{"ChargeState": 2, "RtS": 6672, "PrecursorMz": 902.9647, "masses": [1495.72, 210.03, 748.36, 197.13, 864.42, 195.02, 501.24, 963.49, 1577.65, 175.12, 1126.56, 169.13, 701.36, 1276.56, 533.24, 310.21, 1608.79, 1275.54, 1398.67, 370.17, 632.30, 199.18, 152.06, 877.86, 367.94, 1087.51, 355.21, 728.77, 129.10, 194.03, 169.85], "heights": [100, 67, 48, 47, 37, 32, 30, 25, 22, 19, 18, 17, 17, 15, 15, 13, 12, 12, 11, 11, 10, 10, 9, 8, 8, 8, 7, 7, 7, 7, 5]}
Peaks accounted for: {"1495.72": "y13", "748.36": "y13++", "197.13": "b2", "864.42": "y7", "501.24": "y4", "963.49": "y8", "175.12": "y1", "1126.56": "y9", "169.13": "a2", "701.36": "y6", "533.24": "int(PSGQY)", "310.21": "b3", "1608.79": "y14", "1398.67": "y12", "370.17": "int(PSGQ)", "632.30": "int(PSGQYV)"}
Best hit: VPIPSGQYVYSLPNDR
Certainty: secure, 99%
Also possible: none close
Calculated mass: 1803.9155 Da
Precursor mass error: -0.4 ppm
Share of listed intensity explained: 66%
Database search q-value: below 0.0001
Protein: Arginine repressor (argR, P63579)
Residues: 54-69
Taxon: Staphylococcus aureus
Precursor neutral mass: 1803.915 Da

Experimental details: Material from Staphylococcus aureus was analysed. Sample conditions: material: cytoplasmic proteins; method: label-free nanoLC-MS/MS. The proteins had been digested by trypsin.